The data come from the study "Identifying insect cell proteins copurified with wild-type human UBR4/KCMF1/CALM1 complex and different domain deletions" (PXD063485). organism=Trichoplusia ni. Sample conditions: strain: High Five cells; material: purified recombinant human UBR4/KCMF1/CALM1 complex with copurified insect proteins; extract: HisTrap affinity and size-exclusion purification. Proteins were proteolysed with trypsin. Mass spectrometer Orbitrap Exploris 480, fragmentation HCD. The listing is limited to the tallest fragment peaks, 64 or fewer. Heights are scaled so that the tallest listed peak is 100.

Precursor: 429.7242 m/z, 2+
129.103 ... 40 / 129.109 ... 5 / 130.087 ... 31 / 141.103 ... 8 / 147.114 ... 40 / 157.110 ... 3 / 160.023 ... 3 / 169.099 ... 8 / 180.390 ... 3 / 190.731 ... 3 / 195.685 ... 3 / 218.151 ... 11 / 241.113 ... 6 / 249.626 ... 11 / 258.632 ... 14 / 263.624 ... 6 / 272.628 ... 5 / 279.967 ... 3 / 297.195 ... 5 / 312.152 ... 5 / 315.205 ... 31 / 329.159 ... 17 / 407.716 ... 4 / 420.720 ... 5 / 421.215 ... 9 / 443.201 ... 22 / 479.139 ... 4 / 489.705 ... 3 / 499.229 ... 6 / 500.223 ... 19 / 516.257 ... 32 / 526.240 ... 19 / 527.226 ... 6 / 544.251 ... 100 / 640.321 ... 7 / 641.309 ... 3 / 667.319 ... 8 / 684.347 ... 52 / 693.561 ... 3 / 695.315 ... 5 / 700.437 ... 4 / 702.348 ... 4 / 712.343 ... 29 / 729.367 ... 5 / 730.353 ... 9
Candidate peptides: {"RGDNTPAK": 0.99}
PTMs: none; Elemental formula: C34H59N13O13; Monoisotopic mass: 857.4355 Da; Matched intensity: 80%; Backbone bonds with an ion: 6 of 7; Measured neutral mass: 857.434 Da
Peak assignments: 129.103 -> y(1)-H2O | 130.087 -> y(1)-NH3 | 141.103 -> PA-CO internal | 147.114 -> y(1) | 169.099 -> PA internal | 218.151 -> y(2) | 263.624 -> b(5)-H2O(2+) | 272.628 -> b(5)(2+) | 297.195 -> y(3)-H2O | 312.152 -> b(6)-H2O(2+) | 315.205 -> y(3) | 329.159 -> b(3) | 420.720 -> precursor-H2O(2+) | 421.215 -> precursor-NH3(2+) | 443.201 -> b(4) | 516.257 -> a(5) | 526.240 -> b(5)-H2O | 527.226 -> b(5)-NH3 | 544.251 -> b(5) | 641.309 -> b(6) | 684.347 -> a(7) | 695.315 -> b(7)-NH3 | 702.348 -> y(7) | 712.343 -> b(7)